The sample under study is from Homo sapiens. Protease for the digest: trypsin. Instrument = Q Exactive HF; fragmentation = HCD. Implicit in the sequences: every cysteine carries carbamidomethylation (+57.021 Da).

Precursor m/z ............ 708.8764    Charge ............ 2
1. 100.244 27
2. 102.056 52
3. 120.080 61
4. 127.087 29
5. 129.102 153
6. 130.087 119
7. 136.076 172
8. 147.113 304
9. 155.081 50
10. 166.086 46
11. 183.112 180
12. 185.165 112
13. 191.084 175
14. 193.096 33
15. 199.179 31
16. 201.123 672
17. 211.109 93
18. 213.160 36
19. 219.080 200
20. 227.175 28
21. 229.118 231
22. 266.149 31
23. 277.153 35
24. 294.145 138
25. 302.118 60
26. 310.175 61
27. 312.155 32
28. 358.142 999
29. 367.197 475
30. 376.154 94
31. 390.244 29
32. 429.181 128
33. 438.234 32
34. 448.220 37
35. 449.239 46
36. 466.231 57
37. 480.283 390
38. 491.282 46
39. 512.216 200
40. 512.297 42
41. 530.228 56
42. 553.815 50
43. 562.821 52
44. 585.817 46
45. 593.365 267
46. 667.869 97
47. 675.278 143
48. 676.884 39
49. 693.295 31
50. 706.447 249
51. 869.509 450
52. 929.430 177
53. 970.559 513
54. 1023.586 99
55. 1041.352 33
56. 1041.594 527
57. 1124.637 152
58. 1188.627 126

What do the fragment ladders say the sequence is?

The precursor at m/z 708.8764 with charge 2+ has a neutral mass of 1415.738 Da.

y series (read from the C-terminus; start 19.018, water plus a proton):
y1 147.113: +128.095 = K
y2 310.175: +163.062 = Y
y3 367.197: +57.022 = G
y4 480.283: +113.086 = L/I
y5 593.365: +113.082 = L/I
y6 706.447: +113.082 = L/I
y7 869.509: +163.062 = Y
y8 970.559: +101.050 = T
y9 1041.594: +71.035 = A
y10 1188.627: +147.033 = M(+15.99)
From the final y ion to the full peptide (MH+): 228.12 = a gap that fits D + L/I, or E + V (order open)

b series, reading in from the N-terminus, initial value a proton (1.007):
b2 229.118: +228.111 = a gap that fits D + L/I, or E + V, or M + P (order open)
b3 376.154: +147.036 = M(+15.99)

Sequence with mass gaps: {228.111}M[Oxidation]ATYLLLGYK. I and L are not distinguished.

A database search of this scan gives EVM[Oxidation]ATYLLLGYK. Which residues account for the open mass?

228.111 Da is EV, whose residues add up to 228.111.
The peptide's calculated mass is 1415.737 Da.

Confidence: confident
Peak identities:
- 147.113: y1
- 310.175: y2
- 367.197: y3
- 480.283: y4
- 593.365: y5
- 706.447: y6
- 869.509: y7
- 970.559: y8
- 1041.594: y9
- 1188.627: y10
- 229.118: b2
- 376.154: b3
- 129.102: y1-H2O
- 130.087: y1-NH3
- 1023.586: y9-H2O
- 512.297: y9-H2O++
- 1124.637: y10-CH4SO
- 585.817: y10-H2O++
- 211.109: b2-H2O
- 312.155: b3-CH4SO
- 358.142: b3-H2O
- 429.181: b4-H2O
- 530.228: b5-H2O
- 693.295: b6-H2O
- 102.056: a1
- 201.123: a2
- 191.084: int. M[Oxidation]A-CO
- 199.179: int. LL-CO
- 219.080: int. M[Oxidation]A
- 227.175: int. LL
- 277.153: int. YL
- 449.239: int. ATYL
- 491.282: int. TYLL
- 136.076: imm Y